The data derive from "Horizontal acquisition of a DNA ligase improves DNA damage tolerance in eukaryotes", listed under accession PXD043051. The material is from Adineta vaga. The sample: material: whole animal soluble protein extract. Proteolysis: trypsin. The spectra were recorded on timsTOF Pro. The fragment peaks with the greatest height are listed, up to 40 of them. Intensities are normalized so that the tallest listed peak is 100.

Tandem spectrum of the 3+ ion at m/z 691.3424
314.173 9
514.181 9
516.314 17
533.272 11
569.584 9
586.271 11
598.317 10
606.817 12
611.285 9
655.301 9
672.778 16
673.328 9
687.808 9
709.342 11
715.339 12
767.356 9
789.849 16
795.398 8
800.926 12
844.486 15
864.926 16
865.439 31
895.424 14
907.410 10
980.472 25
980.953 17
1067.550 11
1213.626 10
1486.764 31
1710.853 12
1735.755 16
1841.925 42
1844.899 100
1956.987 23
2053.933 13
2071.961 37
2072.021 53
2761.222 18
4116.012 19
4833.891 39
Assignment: IDDELQFHGC(cam)ELVILDR
Confidence in the match: high
PTMs: carbamidomethylation on C10; Molecular formula: C90H142N24O30S; Precursor error: +0.4 ppm; Matched intensity: 7%; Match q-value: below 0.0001
Identified fragments: 516.314 = y4 | 586.271 = b5 | 672.778 = b11(2+) | 1710.853 = y14-H2O